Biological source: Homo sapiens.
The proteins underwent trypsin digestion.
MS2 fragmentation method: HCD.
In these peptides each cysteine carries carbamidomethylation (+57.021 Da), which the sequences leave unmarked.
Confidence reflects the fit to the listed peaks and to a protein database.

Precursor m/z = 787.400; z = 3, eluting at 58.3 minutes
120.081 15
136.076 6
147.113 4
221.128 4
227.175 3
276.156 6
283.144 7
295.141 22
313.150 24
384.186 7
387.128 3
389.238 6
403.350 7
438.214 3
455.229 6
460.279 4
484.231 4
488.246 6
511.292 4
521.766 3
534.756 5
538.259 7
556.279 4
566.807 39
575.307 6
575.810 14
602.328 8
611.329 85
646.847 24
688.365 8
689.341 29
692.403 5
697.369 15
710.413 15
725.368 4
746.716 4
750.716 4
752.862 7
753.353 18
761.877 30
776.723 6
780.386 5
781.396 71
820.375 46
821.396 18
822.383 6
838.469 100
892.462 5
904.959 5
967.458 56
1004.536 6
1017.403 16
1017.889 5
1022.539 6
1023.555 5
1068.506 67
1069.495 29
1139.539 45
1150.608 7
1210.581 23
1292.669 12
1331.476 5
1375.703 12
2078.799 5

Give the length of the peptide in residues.
The peptide is 22 residues long.

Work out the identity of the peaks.
y1 (147.113); y2 (276.156); y3 (389.238); y4 (460.279); y5 (575.307); y6 (689.341); y7 (820.375); y8 (967.458); y8++ (484.231); y9 (1068.506); y9++ (534.756); y10 (1139.539); y11 (1210.581); y14++ (761.877); b7 (710.413); b8 (838.469); b10 (1022.539); b11 (1150.608); b13 (1292.669); y14-H2O++ (752.862); y14-NH3++ (753.353); b7-H2O (692.403); b10-H2O (1004.536); b14-H2O (1375.703); precursor-H2O+++ (781.396); internal QPS-H2O (295.141); internal QPS (313.150); internal PSQA (384.186); internal PSQAA (455.229); imm. F (120.081)

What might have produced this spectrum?
LPIGN(deam)TIQPSQAATFMNDAIEK (98%)

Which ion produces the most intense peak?
Identity of m/z 838.469: b8 - the first 8 residues (LPIGNTIQ), charge 1+.

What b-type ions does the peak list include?
b7, b8, b10, b11 and b13.

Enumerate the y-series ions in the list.
y1, y2, y3, y4, y5, y6, y7, y8, y9, y10, y11 and y14.

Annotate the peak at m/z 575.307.
m/z: 575.307 | Ion: y5 | Description: the last 5 residues (DAIEK), charge 1+